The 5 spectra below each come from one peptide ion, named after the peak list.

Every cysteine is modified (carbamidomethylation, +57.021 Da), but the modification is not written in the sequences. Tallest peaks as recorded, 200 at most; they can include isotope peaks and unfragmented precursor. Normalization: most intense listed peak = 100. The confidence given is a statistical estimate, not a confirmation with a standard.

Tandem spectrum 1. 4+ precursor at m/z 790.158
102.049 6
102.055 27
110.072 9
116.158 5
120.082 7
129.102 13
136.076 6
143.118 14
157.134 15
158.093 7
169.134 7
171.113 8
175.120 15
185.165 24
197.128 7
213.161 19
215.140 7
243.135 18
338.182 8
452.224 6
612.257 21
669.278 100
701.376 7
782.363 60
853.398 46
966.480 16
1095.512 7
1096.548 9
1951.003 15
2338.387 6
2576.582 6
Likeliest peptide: VLEGSSKPVVAAVHSVAM(+15.99)GGGLELALGCNYR - 0.90
Calculated monoisotopic mass: 3156.6060 Da
Share of listed intensity explained: 84%
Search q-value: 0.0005
Organism: Cupriavidus necator
Interpreted peaks: 175.120 (y1 +R), 338.182 (y2 +Y), 452.224 (y3 +N), 612.257 (y4 +C), 669.278 (y5 +G), 782.363 (y6 +L), 853.398 (y7 +A), 966.480 (y8 +L), 1095.512 (y9 +E), 213.161 (b2 +VL), 701.376 (b7), 158.093 (y1-NH3), 185.165 (a2), 143.118 (VA-CO internal), 169.134 (PV-CO internal), 171.113 (VA internal), 197.128 (PV internal), 215.140 (LE-CO internal), 243.135 (LE internal), 102.055 (immonium E), 110.072 (immonium H), 136.076 (immonium Y)

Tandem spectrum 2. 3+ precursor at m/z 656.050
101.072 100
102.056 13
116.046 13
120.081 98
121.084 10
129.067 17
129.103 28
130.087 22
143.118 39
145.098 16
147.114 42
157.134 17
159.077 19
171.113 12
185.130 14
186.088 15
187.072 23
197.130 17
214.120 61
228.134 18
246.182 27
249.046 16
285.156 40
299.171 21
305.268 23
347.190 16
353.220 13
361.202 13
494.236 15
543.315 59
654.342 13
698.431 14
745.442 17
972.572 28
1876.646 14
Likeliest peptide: VNALGIGAQGLGGLATVLDVK - 0.90
Calculated monoisotopic mass: 1965.1259 Da
Share of listed intensity explained: 45%
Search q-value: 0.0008
Organism: Cupriavidus necator
Interpreted peaks: 147.114 (y1 +K), 246.182 (y2 +V), 361.202 (y3 +D), 745.442 (y7), 972.572 (y10 +GGL), 214.120 (b2 +VN), 285.156 (b3 +A), 129.103 (y1-H2O), 130.087 (y1-NH3), 228.134 (GIG internal), 299.171 (NAL internal), 101.072 (immonium Q)

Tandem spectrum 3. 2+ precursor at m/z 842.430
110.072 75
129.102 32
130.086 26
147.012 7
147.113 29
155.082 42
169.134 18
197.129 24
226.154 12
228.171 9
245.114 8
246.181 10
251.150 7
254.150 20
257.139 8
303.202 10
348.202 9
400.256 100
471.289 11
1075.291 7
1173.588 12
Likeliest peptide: VPLHFM(+15.99)NQETAPGVK - 0.90
Calculated monoisotopic mass: 1682.8450 Da
Share of listed intensity explained: 91%
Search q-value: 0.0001
Organism: Cupriavidus necator
Interpreted peaks: 147.113 (y1 +K), 246.181 (y2 +V), 303.202 (y3 +G), 400.256 (y4 +P), 471.289 (y5 +A), 197.129 (b2 +VP), 129.102 (y1-H2O), 130.086 (y1-NH3), 228.171 (y2-H2O), 1173.588 (y11-CH4SO), 169.134 (a2), 155.082 (PG internal), 251.150 (LH internal), 254.150 (PGV internal), 348.202 (PLH internal), 110.072 (immonium H)

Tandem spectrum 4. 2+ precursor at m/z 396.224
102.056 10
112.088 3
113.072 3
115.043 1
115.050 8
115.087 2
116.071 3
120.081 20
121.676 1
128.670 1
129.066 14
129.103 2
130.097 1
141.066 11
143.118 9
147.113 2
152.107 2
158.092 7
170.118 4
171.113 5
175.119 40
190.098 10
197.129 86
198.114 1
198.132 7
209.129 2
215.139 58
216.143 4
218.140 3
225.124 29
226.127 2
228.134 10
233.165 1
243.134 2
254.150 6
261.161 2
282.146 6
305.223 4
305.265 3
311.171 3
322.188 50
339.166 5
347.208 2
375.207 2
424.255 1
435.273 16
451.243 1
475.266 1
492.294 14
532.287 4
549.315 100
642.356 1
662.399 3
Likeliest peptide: ELGGLFR - 0.99
Calculated monoisotopic mass: 790.4337 Da
Share of listed intensity explained: 69%
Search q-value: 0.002
Organism: Cupriavidus necator
Interpreted peaks: 175.119 (y1 +R), 322.188 (y2 +F), 435.273 (y3 +L), 492.294 (y4 +G), 549.315 (y5 +G), 662.399 (y6 +L), 243.134 (b2 +EL), 158.092 (y1-NH3), 475.266 (y4-NH3), 532.287 (y5-NH3), 225.124 (b2-H2O), 282.146 (b3-H2O), 339.166 (b4-H2O), 102.056 (a1), 215.139 (a2), 115.050 (GG internal), 143.118 (LG-CO internal), 171.113 (LG internal), 228.134 (LGG internal), 233.165 (LF-CO internal), 261.161 (LF internal), 112.088 (immonium R-NH3), 120.081 (immonium F), 216.143 (a2 isotope), 226.127 (b2-H2O isotope)

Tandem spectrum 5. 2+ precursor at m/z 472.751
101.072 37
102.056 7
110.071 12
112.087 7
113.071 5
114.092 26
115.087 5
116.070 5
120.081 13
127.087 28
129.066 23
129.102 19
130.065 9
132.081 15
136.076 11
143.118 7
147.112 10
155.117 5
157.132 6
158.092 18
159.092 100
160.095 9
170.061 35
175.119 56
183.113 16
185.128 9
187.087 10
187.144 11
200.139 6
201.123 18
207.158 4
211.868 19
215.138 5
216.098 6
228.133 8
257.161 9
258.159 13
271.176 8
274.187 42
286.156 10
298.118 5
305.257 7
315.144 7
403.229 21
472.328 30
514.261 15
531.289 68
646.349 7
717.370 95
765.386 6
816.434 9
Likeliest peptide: GAVWQEVR - 0.99
Calculated monoisotopic mass: 943.4876 Da
Share of listed intensity explained: 60%
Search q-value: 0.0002
Organism: Cupriavidus necator
Interpreted peaks: 175.119 (y1 +R), 274.187 (y2 +V), 403.229 (y3 +E), 531.289 (y4 +Q), 717.370 (y5 +W), 816.434 (y6 +V), 129.066 (b2 +GA), 228.133 (b3 +V), 158.092 (y1-NH3), 257.161 (y2-NH3), 514.261 (y4-NH3), 101.072 (a2), 200.139 (a3), 258.159 (VW-CO internal), 286.156 (VW internal), 315.144 (WQ internal), 102.056 (immonium E), 112.087 (immonium R-NH3), 159.092 (immonium W), 160.095 (immonium W isotope)

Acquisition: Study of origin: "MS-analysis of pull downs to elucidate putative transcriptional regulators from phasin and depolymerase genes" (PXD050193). The biological material was derived from Cupriavidus necator H16. Proteolysis: trypsin. Instrument: Q Exactive HF. The software merged each recognised isotope cluster into one peak at charge 1.